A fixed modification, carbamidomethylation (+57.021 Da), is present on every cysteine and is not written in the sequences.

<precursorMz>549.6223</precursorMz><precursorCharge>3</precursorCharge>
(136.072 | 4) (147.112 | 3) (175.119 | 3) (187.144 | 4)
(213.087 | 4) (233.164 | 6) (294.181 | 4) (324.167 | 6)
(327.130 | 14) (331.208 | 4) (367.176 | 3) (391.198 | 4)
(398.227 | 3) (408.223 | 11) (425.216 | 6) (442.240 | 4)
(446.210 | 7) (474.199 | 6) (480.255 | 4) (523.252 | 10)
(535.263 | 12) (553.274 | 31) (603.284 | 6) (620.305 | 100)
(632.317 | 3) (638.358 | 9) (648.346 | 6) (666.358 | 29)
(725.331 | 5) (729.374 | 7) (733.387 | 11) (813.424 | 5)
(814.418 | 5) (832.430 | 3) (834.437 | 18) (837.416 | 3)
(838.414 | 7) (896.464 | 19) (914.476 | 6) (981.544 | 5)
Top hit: SVHTQIFTLPDNFK
How sure: 0.99
Could also be: nothing close
Monoisotopic mass: 1645.8464 Da; Precursor error: -0.8 ppm; Bond coverage: 11 of 13; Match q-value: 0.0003; Protein: Persulfide dioxygenase ETHE1, mitochondrial (g.29162, A0A1B6FJV1); Residues: 217-230; Observed mass: 1645.845 Da; Peptide ends: one end was not made by the enzyme
Annotated peaks:
| m/z | ion |
|---|---|
| 147.112 | y1 |
| 294.181 | y2 |
| 408.223 | y3 |
| 523.252 | y4 |
| 620.305 | y5 |
| 733.387 | y6 |
| 834.437 | y7 |
| 324.167 | b3 |
| 425.216 | b4 |
| 553.274 | b5 |
| 666.358 | b6 |
| 813.424 | b7 |
| 914.476 | b8 |
| 391.198 | y3-NH3 |
| 603.284 | y5-NH3 |
| 535.263 | b5-H2O |
| 648.346 | b6-H2O |
| 896.464 | b8-H2O |
| 638.358 | a6 |
| 213.087 | internal PD |
| 327.130 | internal PDN |
| 474.199 | internal PDNF |
| 480.255 | internal HTQI |

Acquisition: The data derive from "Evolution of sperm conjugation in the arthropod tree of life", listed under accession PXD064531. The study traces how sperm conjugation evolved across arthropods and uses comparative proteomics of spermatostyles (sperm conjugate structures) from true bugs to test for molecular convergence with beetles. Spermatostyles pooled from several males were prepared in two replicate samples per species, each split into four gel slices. Conditions of this sample: organism: Cuerna striata; material: spermatostyles (pooled from several males); extract: SDS-PAGE gel slice, in-gel tryptic digest; fraction: gel slice 4. Digestion enzyme: trypsin. Acquisition was done on Orbitrap Fusion Lumos.